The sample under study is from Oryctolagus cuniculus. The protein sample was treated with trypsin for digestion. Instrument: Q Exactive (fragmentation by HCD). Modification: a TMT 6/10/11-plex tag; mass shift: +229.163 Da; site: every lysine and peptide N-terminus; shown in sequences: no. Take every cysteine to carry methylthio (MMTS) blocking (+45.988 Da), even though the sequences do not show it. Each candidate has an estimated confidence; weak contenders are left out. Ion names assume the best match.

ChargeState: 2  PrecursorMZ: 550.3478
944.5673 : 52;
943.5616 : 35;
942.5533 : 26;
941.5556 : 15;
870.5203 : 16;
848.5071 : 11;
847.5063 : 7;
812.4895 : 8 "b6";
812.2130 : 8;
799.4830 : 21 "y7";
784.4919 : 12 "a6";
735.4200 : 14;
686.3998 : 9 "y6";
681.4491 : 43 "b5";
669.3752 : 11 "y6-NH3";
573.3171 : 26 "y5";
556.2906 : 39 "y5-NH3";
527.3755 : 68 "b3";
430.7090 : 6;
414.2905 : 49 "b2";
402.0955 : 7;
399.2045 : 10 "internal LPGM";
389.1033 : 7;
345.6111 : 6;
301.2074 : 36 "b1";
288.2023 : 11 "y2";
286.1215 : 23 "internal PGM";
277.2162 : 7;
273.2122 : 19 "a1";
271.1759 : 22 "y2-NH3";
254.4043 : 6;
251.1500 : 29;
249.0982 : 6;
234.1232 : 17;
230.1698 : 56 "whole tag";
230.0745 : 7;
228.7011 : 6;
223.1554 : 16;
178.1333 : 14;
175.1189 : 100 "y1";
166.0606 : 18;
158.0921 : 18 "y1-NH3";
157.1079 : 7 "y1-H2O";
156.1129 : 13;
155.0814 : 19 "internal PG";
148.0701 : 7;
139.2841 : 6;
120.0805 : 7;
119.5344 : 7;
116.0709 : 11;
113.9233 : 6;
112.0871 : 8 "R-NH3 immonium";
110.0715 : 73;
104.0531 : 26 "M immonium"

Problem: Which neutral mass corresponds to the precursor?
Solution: The m/z less the proton mass (1.00728), all multiplied by 2, is 1098.681 Da.

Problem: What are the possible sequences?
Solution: ALLPGMLR
Certainty: confident, 99%
Next best: none

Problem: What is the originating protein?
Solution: Dehydrogenase/reductase SDR family member 7B (DHRS7B, G1T6M2), residues 176 to 183.